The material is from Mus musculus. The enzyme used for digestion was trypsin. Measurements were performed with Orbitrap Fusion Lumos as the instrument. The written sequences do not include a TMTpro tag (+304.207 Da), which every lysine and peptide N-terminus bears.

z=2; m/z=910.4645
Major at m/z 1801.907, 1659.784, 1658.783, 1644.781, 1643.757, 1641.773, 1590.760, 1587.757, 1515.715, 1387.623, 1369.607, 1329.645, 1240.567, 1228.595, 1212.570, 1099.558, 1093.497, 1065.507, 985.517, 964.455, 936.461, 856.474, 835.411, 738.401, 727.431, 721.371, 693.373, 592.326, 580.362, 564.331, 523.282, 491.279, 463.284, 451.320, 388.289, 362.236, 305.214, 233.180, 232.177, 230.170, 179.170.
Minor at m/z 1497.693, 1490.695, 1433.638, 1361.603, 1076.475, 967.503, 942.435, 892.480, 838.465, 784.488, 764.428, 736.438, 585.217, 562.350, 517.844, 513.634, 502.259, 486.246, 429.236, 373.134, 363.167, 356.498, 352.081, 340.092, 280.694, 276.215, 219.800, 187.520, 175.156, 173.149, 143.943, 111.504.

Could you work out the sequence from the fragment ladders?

Given a precursor m/z of 910.4645 and a charge of 2+, the neutral mass equals 1818.914 Da.

In the y series, reading runs from the C-terminus and begins at water plus a proton (19.018):
y1 451.320: +432.302 = K(+304.21)
y2 580.362: +129.042 = E
y3 727.431: +147.069 = F
y4 856.474: +129.043 = E
y5 985.517: +129.043 = E
y6 1099.558: +114.041 = N
y7 1228.595: +129.037 = E
y8 1329.645: +101.050 = T
Remaining mass between the last y ion and MH+: 490.28 = maybe W, or A + D, or E + G, after taking off the terminal +304.21; order not shown

b ions read from the N-terminal end; the starting point is a proton (1.007):
b1 362.236: +361.229 = G with the terminal +304.21
b2 491.279: +129.043 = E
b3 592.326: +101.047 = T
b4 721.371: +129.045 = E
b5 835.411: +114.040 = N
b6 964.455: +129.044 = E
b7 1093.497: +129.042 = E
b8 1240.567: +147.070 = F
b9 1369.607: +129.040 = E
What is left from the last b ion to MH+ less water: 432.30 = K(+304.21)

The peptide matched here is GETENEEFEK; its mass is calculated as 1818.913 Da.

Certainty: high, 99%
Assigned peaks: 305.21 [tag ion], 362.24 [b1], 373.13 [internal ENE], 451.32 [y1], 463.28 [a2], 491.28 [b2], 562.35 [y2-18], 564.33 [a3], 580.36 [y2], 592.33 [b3], 693.37 [a4], 721.37 [b4], 727.43 [y3], 835.41 [b5], 838.47 [y4-18], 856.47 [y4], 936.46 [a6], 964.46 [b6], 967.50 [y5-18], 985.52 [y5], 1065.51 [a7], 1076.48 [b7-17], 1093.50 [b7], 1099.56 [y6], 1212.57 [a8], 1228.60 [y7], 1240.57 [b8], 1329.65 [y8], 1369.61 [b9]